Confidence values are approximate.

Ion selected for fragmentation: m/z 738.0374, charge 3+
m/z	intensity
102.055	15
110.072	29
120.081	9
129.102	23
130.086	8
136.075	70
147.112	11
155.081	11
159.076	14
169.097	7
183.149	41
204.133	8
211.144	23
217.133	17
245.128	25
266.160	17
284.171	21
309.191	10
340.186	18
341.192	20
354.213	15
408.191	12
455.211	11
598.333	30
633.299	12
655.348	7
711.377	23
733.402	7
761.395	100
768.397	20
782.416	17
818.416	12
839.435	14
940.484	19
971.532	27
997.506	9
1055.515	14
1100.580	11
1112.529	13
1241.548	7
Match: KGPAPFYPLEDGTAGE[Carbamidomethyl]QLHK
Estimated confidence: tentative, 45%
Alternative assignments: KGPAPFYPLEDGTAGEQLH[Carbamidomethyl]K (speculative, 25%); anything else (speculative, 30%)
The peaks do not settle the modification site.
Precursor neutral mass: 2211.090 Da
Annotated peaks under the best match:
102.055 imm E
110.072 imm H
120.081 imm F
129.102 y1-H2O
130.086 y1-NH3
136.075 imm Y
147.112 y1
155.081 internal GP
159.076 internal GT
169.097 b2-NH3
183.149 internal PL-CO
211.144 internal PL
217.133 b5-H2O++
245.128 internal PF
266.160 y2-H2O
284.171 y2
340.186 internal PLE
354.213 b4
408.191 internal PFY
455.211 internal PLED
598.333 b6
711.377 y5
733.402 a7
761.395 b7
768.397 y6
839.435 y7
940.484 y8
971.532 b9
997.506 y9
1100.580 b10
1112.529 y10

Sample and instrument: The proteins underwent trypsin digestion. Measured on Q Exactive (HCD).